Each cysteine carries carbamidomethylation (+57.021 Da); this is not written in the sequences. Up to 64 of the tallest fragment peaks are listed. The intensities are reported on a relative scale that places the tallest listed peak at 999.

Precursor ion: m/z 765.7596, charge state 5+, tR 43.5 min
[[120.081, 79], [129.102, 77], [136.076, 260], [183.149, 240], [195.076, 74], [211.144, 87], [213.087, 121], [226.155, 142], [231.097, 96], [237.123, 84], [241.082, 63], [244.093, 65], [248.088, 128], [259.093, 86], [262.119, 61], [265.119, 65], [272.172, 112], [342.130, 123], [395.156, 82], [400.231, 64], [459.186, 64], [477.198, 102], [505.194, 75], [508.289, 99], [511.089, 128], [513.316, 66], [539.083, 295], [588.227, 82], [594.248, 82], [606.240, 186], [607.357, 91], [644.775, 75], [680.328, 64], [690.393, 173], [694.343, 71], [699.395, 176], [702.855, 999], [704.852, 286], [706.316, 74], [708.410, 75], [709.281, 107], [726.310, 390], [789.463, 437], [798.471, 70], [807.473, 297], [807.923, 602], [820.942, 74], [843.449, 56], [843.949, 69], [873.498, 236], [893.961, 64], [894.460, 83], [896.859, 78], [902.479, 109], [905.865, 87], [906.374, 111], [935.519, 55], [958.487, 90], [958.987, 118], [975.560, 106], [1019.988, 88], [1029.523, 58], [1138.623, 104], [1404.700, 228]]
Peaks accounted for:
y2 +PR: 272.17
y3 +Q: 400.23
y4 +L: 513.32
y5 +W: 699.40
y6 +V: 798.47
y7 +H: 935.52
y11: 1404.70
y11(2+): 702.86
y13(2+) +PI: 807.92
y14(2+) +A: 843.45
y15(2+) +T: 893.96
y16(2+) +E: 958.49
b2 +EE: 259.09
b15(2+): 905.87
y11-17(2+): 694.34
b2-18: 241.08
b3-18: 342.13
b4-18: 505.19
b5-18: 606.24
b15-18(2+): 896.86
a2: 231.10
internal PI-28: 183.15
internal PI: 211.14
internal PK: 226.16
internal TY-28: 237.12
internal NE: 244.09
internal TY: 265.12
internal PIPEEN: 680.33
internal PEENHV: 706.32
immonium Y: 136.08
y14(2+) iso1: 843.95
y15(2+) iso1: 894.46
b15(2+) iso1: 906.37
y16(2+) iso1: 958.99
Assignment: EETYTPKPETDEM(ox)NEVETAPIPEENHVWLQPR (prob. 0.90)
Calculated mass: 3823.7523 Da
Error: +2.4 ppm
Bonds covered: 13 of 31

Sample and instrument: The sample material stems from Homo sapiens. Proteins were cut into peptides with trypsin. Precursor fragmentation: HCD.